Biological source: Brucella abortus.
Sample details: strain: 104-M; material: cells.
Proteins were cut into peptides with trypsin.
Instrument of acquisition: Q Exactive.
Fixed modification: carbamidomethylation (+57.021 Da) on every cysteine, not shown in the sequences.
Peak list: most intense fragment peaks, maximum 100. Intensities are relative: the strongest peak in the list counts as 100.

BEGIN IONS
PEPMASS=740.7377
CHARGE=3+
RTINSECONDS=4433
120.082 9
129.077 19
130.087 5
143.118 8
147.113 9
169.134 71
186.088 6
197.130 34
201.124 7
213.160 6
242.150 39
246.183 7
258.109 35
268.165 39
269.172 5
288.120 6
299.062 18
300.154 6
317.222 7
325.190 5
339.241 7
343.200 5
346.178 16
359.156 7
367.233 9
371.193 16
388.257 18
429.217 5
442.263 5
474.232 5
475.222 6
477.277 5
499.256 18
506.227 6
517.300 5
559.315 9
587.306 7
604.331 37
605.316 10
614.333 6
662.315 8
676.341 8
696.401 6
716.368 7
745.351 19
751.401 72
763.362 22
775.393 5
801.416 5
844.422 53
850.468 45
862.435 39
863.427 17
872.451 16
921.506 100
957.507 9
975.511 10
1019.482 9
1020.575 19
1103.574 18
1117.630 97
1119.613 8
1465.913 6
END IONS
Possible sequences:
- AGELQYTVLQPVAVFSEAAVK (99%)
Modified residues: none
Formula: C102H162N24O31
Calculated mass: 2219.1838 Da
Precursor error: +3.4 ppm
Share of listed intensity explained: 81%
Bonds covered: 18 of 20
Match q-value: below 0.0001
Protein: RbsB-2, ribose ABC transporter, periplasmic D-ribose-binding protein (rbsB-2, Q578Y0)
Protein's organism: Brucella abortus
Assignments:
- y9+, 921.506
- y11+, 1117.630
- y7+, 751.401
- PV-CO internal, 169.134
- b8-H2O+, 844.422
- y8+, 850.468
- b8+, 862.435
- PVA internal, 268.165
- LQ internal, 242.150
- y6+, 604.331
- b3+, 258.109
- PV internal, 197.130
- b7+, 763.362
- y10+, 1020.575
- b7-H2O+, 745.351
- y4+, 388.257
- b10+, 1103.574
- b5+, 499.256
- b4+, 371.193
- b9+, 975.511
- PVAV internal, 367.233
- b9-H2O+, 957.507
- y1+, 147.113
- immonium F, 120.082
- y11++, 559.315
- b6+, 662.315
- y3+, 317.222
- y2+, 246.183
- TV internal, 201.124
- y6-NH3+, 587.306
- SEAA internal, 359.156
- SEA internal, 288.120
- VL internal, 213.160
- GEL internal, 300.154
- QPV internal, 325.190
- a4+, 343.200
- y5+, 517.300
- y1-NH3+, 130.087